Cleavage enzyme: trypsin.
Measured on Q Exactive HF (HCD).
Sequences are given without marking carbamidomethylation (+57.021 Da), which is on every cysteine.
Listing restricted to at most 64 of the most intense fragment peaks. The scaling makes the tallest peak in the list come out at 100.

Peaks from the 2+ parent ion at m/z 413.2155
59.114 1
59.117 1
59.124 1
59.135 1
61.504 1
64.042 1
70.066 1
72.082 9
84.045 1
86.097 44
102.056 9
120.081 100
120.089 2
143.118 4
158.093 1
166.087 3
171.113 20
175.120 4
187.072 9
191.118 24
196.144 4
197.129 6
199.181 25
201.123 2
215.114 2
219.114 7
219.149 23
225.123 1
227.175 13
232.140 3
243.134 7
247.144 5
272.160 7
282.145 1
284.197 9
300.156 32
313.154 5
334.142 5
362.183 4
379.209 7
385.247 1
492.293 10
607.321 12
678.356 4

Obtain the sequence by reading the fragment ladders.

For precursor m/z 413.2155 and charge 2+: neutral mass 824.416 Da.

Reading the y ions from the C-terminus, with water plus a proton (19.018) as the start:
y1 175.120: +156.102 = R
y2 232.140: +57.020 = G
y3 379.209: +147.069 = F
y4 492.293: +113.084 = L/I
y5 607.321: +115.028 = D
y6 678.356: +71.035 = A
Final y -> MH+: 147.07 = F

Series: b; read from: N-terminus; start: a proton (1.007):
b2 219.114: +218.107 = perhaps A + F (order unknown)
b3 334.142: +115.028 = D

Peptide match FADLFGR; calc. mass 824.418 Da. Note that the steps do not separate L from I.

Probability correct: 99%
Ion assignments:
ion	m/z
L/I immonium	86.097
F immonium	120.081
y1-NH3	158.093
y1	175.120
AD internal	187.072
a2	191.118
y2-NH3	215.114
b2	219.114
y2	232.140
ADL internal	300.156
b3	334.142
y3-NH3	362.183
y3	379.209
y4	492.293
y5	607.321
y6	678.356